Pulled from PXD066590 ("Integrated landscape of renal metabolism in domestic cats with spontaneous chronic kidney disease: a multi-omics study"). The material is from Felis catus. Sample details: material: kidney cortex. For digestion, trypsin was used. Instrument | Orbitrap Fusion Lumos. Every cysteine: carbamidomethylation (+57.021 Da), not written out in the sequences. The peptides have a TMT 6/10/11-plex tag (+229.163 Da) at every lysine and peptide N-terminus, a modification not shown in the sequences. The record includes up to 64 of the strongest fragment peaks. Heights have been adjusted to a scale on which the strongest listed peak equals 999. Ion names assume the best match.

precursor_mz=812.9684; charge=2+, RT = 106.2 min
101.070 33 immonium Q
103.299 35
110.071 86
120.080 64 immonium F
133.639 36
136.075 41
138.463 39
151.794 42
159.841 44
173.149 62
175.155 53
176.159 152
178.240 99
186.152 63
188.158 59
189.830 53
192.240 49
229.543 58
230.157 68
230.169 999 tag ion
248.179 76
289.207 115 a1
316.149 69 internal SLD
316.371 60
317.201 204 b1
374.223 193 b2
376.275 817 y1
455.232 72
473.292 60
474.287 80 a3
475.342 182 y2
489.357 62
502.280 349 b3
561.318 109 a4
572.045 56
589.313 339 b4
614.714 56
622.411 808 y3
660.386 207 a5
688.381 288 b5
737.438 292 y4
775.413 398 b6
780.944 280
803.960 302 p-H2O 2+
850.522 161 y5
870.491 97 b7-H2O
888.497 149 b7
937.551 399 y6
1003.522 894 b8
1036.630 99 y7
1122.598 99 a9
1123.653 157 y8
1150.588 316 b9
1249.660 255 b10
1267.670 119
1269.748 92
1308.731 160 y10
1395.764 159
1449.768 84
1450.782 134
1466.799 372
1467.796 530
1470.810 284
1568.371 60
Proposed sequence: SGQSVSLDFVK
Est. probability: 0.99
PTMs: only the fixed ones
Intensity explained: 71%
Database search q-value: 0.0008
From protein: Sarcosine dehydrogenase (SARDH, A0ABI7VTS0)
Location: 944-954
Measured neutral mass: 1623.922 Da
Cleavage: one end was not made by the enzyme